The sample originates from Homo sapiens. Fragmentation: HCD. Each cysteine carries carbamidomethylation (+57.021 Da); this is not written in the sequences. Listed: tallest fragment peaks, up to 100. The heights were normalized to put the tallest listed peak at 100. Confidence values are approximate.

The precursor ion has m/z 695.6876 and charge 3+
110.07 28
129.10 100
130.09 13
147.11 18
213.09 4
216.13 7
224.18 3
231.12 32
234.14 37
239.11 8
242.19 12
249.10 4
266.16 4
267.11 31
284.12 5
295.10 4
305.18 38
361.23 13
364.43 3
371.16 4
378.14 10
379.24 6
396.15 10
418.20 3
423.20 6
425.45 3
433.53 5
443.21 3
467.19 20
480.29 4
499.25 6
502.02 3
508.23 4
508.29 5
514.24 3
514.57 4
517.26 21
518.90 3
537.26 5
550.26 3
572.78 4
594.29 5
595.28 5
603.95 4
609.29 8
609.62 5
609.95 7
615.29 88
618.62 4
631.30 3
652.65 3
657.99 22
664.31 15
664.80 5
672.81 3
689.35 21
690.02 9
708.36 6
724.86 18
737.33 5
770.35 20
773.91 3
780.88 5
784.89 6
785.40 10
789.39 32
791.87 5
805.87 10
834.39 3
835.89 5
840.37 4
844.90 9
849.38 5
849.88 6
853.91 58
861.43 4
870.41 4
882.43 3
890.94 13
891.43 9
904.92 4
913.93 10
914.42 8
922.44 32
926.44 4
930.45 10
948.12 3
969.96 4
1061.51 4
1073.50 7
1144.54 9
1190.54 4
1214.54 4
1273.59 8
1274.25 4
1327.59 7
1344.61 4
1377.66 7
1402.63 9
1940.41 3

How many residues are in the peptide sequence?
Number of residues: 19.

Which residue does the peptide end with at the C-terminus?
K, lysine.

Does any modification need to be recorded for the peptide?
Yes (deamidation on N16).

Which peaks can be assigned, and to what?
147.11  y1 +K
234.14  y2 +S
305.18  y3 +A
517.26  y5 +PN(deam)
631.30  y6 +N
930.45  y9 +PTT
689.35  y13++
724.86  y14++ +A
789.39  y15++ +E
853.91  y16++ +E
922.44  y17++ +H
615.29  y17+++
657.99  y18+++ +K
242.19  b2 +IK
379.24  b3 +H
508.29  b4 +E
708.36  b6 +EA
784.89  b14++
890.94  b16++ +PN(deam)
129.10  y1-H2O
130.09  y1-NH3
216.13  y2-H2O
499.25  y5-H2O
780.88  y15-NH3++
844.90  y16-H2O++
224.18  b2-H2O
361.23  b3-H2O
882.43  b16-NH3++
480.29  a4
690.02  p-NH3+++
213.09  int. PN(deam)
239.11  int. HE-CO
249.10  int. HE-H2O
266.16  int. KH
267.11  int. HE
284.12  int. PN(deam)A
371.16  int. PN(deam)AS
378.14  int. HEE-H2O
396.15  int. HEE
467.19  int. HEEA
110.07  immonium H
785.40  b14++ isotope

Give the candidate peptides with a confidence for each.
1. IKHEEAPGHRPTTNPN(deam)ASK (confidence 99%)